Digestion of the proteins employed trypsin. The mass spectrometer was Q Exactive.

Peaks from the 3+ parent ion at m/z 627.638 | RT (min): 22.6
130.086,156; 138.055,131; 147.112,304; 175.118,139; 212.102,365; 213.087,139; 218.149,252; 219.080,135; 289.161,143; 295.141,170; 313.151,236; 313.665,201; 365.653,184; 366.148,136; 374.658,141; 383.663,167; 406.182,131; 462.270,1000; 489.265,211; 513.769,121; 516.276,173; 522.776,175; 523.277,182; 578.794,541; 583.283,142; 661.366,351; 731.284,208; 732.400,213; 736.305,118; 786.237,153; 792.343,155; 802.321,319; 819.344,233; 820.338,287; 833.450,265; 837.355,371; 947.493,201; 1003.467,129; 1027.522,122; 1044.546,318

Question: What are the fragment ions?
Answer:
- 130.086: y1-NH3
- 147.112: y1
- 212.102: int PN
- 218.149: y2
- 295.141: int PNT-H2O
- 313.151: int PNT
- 374.658: b7-H2O(2+)
- 383.663: b7(2+)
- 462.270: y4
- 513.769: y10-H2O(2+)
- 522.776: y10(2+)
- 523.277: y10(2+) isotope
- 583.283: int PNTAAQ
- 661.366: y6
- 732.400: y7
- 819.344: b8-H2O
- 820.338: b8-NH3
- 833.450: y8
- 837.355: b8
- 947.493: y9
- 1027.522: y10-NH3
- 1044.546: y10

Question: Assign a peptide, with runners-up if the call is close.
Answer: {"QANHNNSAPNTAAQPFAK": 0.99}

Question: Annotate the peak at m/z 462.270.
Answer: The peak at m/z 462.270 is the ion y4, which here means the last 4 residues (PFAK), charge 1+.